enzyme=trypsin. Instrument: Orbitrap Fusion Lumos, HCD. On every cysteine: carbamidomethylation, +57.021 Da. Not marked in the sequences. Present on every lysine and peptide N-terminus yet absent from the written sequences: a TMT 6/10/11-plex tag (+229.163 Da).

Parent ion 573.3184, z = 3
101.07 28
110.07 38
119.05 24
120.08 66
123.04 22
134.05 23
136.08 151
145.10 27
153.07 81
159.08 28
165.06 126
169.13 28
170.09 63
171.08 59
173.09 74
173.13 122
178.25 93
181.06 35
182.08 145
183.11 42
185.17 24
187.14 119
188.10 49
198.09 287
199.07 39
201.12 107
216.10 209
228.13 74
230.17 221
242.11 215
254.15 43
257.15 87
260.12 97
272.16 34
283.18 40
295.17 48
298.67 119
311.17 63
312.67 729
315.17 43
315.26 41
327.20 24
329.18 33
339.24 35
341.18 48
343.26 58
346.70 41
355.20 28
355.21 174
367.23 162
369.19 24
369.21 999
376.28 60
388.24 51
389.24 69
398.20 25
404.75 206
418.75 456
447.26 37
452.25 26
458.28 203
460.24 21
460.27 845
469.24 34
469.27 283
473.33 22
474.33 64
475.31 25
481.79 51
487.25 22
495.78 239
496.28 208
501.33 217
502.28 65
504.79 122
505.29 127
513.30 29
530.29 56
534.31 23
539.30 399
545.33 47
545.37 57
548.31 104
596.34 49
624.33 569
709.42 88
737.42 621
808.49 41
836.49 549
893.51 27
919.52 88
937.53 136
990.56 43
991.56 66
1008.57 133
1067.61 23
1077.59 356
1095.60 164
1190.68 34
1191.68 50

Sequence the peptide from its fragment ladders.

A precursor at m/z 573.3184 with charge 3+ means a neutral mass of 1716.933 Da.

The b ions, taken from the N-terminus, build up from a proton (1.007):
b1 367.23: +366.22 = H with the terminal +229.16
b2 496.28: +129.05 = E
b3 624.33: +128.05 = Q
b4 737.42: +113.09 = L/I
b5 836.49: +99.07 = V
b6 937.53: +101.04 = T
b7 1008.57: +71.04 = A
b8 1095.60: +87.03 = S
Last b ion to MH+ minus water: 604.33 = residues left unassigned

From these steps alone: HEQLVTAS[604.33 Da]. Read L as L or I.

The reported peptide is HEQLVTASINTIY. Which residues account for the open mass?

- INTIY: calculated 604.322, observed 604.33
Whole peptide: calculated 1716.925 Da, measured 1716.933.

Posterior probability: 0.99
Ion assignments:
369.21 → b4++
460.27 → b6-H2O++
312.67 → b3++
737.42 → b4
624.33 → b3
836.49 → b5
418.75 → b5++
539.30 → b8-H2O++
1077.59 → b8-H2O
198.09 → int(NT-H2O)
469.27 → b6++
495.78 → b7-H2O++
230.17 → whole tag
242.11 → int(TAS-H2O)
216.10 → int(NT)
496.28 → b2
1095.60 → b8
367.23 → b1
136.08 → immonium Y
182.08 → y1
937.53 → b6
1008.57 → b7
505.29 → b7++ isotope
173.13 → int(VT-CO)
504.79 → b7++
201.12 → int(VT)
548.31 → b8++
260.12 → int(TAS)
919.52 → b6-H2O
709.42 → a4
228.13 → int(IN)
173.09 → int(TA)
311.17 → int(INT-H2O)
596.34 → a3
188.10 → int(NT-CO)
295.17 → y2
315.17 → int(SIN)
990.56 → b7-H2O
254.15 → int(VTA-H2O)
183.11 → int(VT-H2O)
808.49 → a5
110.07 → immonium H
339.24 → a1
1190.68 → b9-H2O
272.16 → int(VTA)
329.18 → int(INT)
101.07 → immonium Q
159.08 → int(AS)
145.10 → int(TA-CO)
1067.61 → a8